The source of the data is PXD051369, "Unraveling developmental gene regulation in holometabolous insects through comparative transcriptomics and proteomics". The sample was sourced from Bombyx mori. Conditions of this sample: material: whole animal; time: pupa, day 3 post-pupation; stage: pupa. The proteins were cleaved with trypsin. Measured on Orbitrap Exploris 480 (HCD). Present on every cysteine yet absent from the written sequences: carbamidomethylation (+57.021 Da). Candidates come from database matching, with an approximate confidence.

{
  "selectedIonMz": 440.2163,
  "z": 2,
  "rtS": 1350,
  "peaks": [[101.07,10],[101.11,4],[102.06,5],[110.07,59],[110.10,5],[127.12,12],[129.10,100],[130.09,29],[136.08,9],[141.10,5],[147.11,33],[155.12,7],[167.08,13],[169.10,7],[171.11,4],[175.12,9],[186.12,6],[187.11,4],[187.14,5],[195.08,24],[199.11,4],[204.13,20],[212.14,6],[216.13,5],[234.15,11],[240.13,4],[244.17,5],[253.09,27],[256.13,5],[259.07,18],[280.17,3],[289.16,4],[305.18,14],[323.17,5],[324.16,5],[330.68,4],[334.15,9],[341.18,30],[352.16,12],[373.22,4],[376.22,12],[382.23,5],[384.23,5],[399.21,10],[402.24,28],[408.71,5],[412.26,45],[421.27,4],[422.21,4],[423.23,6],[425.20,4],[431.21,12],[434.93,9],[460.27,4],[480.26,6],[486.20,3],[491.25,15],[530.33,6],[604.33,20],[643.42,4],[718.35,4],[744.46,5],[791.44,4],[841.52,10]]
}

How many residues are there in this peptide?
Number of residues: 8.

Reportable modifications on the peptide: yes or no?
Yes. To report: oxidation on M2.

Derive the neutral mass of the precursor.
First m/z − 1.00728, then × 2: 878.418 Da.

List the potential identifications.
1. QM(+15.99)LDATGK [99%]

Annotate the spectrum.
101.07 a1
101.11 imm K
129.10 y1-18
130.09 y1-17
147.11 y1
186.12 y2-18
187.11 y2-17
204.13 y2
259.07 b2-17
305.18 y3
376.22 y4
431.21 parent-18^2
486.20 b4-18
491.25 y5
604.33 y6
Probably co-isolated: HDVKPTLKPASK/3 at m/z 440.93, with y2 234.15, b2 253.09, b3 352.16, y4 402.24, b4 480.26, y5 530.33, y6 643.42, y7 744.46, b7 791.44, y8 841.52